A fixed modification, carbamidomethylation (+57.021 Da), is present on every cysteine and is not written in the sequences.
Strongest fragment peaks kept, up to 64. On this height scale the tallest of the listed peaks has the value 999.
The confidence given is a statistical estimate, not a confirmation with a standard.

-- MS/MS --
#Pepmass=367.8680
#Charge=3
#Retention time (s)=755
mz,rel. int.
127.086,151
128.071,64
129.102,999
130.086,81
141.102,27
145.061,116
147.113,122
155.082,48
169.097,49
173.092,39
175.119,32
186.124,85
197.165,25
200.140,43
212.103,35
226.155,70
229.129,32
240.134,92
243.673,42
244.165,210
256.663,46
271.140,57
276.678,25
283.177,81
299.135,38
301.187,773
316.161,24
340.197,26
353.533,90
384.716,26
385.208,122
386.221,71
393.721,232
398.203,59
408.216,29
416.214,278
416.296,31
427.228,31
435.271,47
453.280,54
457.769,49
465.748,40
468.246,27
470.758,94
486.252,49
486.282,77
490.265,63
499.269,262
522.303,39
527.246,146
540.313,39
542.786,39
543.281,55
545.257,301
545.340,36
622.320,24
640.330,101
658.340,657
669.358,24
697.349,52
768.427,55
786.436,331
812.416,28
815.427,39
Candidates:
- [Carbamyl]-SGKKLEDGPK: 99%
Monoisotopic mass: 1100.5826 Da | Backbone bonds with an ion: 9 of 9 | Measured neutral mass: 1100.582 Da
Peaks accounted for: 129.102 y1-H2O, 301.187 y3, 658.340 y6, 786.436 y7, 545.257 y5, 416.214 y4, 393.721 y7²⁺, 244.165 y2, 127.086 internal GP-CO, 527.246 y5-H2O, 385.208 y7-NH3²⁺, 147.113 y1, 640.330 y6-H2O, 186.124 internal GK, 130.086 y1-NH3, 283.177 y3-H2O, 486.282 y9²⁺, 226.155 y2-H2O, 398.203 y4-H2O, 768.427 y7-H2O, 457.769 y8²⁺, 155.082 internal GP, 540.313 b5-NH3, 299.135 b3-NH3, 427.228 b4-NH3, 384.716 y7-H2O²⁺, 669.358 b6-NH3, 316.161 b3

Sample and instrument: Sample: Homo sapiens. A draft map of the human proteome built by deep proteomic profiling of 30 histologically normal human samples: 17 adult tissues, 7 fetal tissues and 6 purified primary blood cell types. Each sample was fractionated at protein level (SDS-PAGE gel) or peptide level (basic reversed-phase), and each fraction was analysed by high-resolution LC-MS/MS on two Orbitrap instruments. The digesting enzyme was trypsin. The spectra were recorded with HCD fragmentation.